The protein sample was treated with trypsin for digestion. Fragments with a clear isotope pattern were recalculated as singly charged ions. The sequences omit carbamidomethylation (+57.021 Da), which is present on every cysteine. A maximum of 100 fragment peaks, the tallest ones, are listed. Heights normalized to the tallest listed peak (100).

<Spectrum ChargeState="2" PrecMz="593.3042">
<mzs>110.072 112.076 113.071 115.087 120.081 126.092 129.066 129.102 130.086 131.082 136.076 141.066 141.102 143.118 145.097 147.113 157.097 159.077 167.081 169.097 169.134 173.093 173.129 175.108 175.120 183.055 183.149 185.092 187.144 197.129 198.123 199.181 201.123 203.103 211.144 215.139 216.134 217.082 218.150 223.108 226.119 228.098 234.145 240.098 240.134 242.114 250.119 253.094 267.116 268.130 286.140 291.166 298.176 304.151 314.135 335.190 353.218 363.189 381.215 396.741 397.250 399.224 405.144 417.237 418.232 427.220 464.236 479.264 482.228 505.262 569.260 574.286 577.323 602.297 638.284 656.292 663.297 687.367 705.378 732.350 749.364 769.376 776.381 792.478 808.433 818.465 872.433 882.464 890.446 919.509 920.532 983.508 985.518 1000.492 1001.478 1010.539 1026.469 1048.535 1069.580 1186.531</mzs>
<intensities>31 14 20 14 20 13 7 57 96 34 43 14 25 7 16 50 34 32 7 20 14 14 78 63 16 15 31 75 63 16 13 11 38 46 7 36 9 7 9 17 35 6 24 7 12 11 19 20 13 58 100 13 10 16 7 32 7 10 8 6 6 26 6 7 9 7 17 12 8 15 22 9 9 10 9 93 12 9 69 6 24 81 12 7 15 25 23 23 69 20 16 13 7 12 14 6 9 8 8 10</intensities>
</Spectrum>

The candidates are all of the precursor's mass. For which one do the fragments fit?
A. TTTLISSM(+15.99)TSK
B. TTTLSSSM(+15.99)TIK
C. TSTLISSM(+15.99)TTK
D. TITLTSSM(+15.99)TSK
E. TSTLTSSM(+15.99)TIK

The answer is TTTLISSM(+15.99)TSK, option A.

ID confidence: very high
Identified fragments: 286.140: b(3)-H2O, 130.086: y(1)-NH3, 656.292: y(6), 769.376: y(7), 185.092: b(2)-H2O, 705.378: y(7)-CH4SO, 175.108: a(2), 129.102: y(1)-H2O, 147.113: y(1), 203.103: b(2), 335.190: y(3), 399.224: b(4)-H2O, 818.465: y(8)-CH4SO, 234.145: y(2), 882.464: y(8), 569.260: y(5), 919.509: y(9)-CH4SO, 304.151: b(3), 505.262: y(5)-CH4SO, 983.508: y(9), 638.284: y(6)-H2O, 418.232: y(4)-CH4SO, 216.134: y(2)-H2O, 482.228: y(4), 417.237: b(4)